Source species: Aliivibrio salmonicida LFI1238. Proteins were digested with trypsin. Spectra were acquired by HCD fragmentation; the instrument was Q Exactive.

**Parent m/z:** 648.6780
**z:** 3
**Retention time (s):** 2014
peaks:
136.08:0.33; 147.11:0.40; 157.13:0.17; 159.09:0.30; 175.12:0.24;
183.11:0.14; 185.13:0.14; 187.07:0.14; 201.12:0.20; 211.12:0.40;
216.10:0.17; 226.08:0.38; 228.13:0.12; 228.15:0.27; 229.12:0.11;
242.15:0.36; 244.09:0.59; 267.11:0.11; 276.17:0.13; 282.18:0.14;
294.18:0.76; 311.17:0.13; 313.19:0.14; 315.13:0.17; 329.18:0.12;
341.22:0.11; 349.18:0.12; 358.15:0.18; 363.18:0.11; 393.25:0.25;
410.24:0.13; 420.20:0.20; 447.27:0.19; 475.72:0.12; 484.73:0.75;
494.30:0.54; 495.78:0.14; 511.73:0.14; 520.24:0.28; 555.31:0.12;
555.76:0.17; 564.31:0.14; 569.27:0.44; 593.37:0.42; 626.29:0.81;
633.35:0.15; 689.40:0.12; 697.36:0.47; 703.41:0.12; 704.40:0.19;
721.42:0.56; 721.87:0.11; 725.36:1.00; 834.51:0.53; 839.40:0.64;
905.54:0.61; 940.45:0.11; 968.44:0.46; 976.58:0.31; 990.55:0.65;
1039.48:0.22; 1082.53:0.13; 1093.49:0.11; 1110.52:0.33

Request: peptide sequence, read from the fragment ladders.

The precursor sits at m/z 648.6780 with charge 3+, so the neutral mass is 1943.012 Da.

Stepping through the y ions from the C-terminus, beginning from water plus a proton (19.018):
y1 147.11: +128.09 = K
y2 294.18: +147.07 = F
y3 393.25: +99.07 = V
y4 494.30: +101.05 = T
y5 593.37: +99.07 = V
y6 721.42: +128.05 = Q
y7 834.51: +113.09 = L/I
y8 905.54: +71.03 = A
y9 976.58: +71.04 = A
Mass difference, last y ion to MH+: 967.44 = a gap, not read here

Stepping through the b ions from the N-terminus, beginning from a proton (1.007):
b2 228.15: +227.14 = maybe A + R, or L/I + N, or Q + V; order not shown
b? 569.27: +341.12 = a gap, not read here
b? 626.29: +57.02 = G
b? 725.36: +99.07 = V
b? 839.40: +114.04 = N
b? 968.44: +129.04 = E
b? 1039.48: +71.04 = A
b? 1110.52: +71.04 = A

That gives <227.14><341.12>GVNEAALQVTVFK; these steps do not settle the rest. Read L as L or I.

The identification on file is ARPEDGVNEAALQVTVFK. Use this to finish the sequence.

Gap 227.14 -> AR (227.138)
Gap 341.12 -> PED (341.122)
Its calculated mass is 1943.011 Da, and the precursor gives 1943.012.

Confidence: 99%
Ion assignments: 147.11: y1; 157.13: int AL-CO; 183.11: int VT-H2O; 185.13: int AL; 201.12: int VT; 211.12: b2-NH3; 216.10: int NE-CO; 226.08: int NE-H2O; 228.13: int QV; 228.15: b2; 242.15: int LQ; 244.09: int NE; 276.17: y2-H2O; 294.18: y2; 311.17: int QVT-H2O; 313.19: int ALQ; 315.13: int NEA; 329.18: int QVT; 341.22: int LQV; 363.18: b7 2+; 393.25: y3; 420.20: b8 2+; 475.72: b9-H2O 2+; 484.73: b9 2+; 494.30: y4; 511.73: b10-NH3 2+; 520.24: b10 2+; 555.76: b11 2+; 569.27: b5; 593.37: y5; 626.29: b6; 697.36: a7; 703.41: y6-H2O; 704.40: y6-NH3; 721.42: y6; 725.36: b7; 834.51: y7; 839.40: b8; 905.54: y8; 940.45: a9; 968.44: b9; 976.58: y9; 1039.48: b10; 1082.53: a11; 1093.49: b11-NH3; 1110.52: b11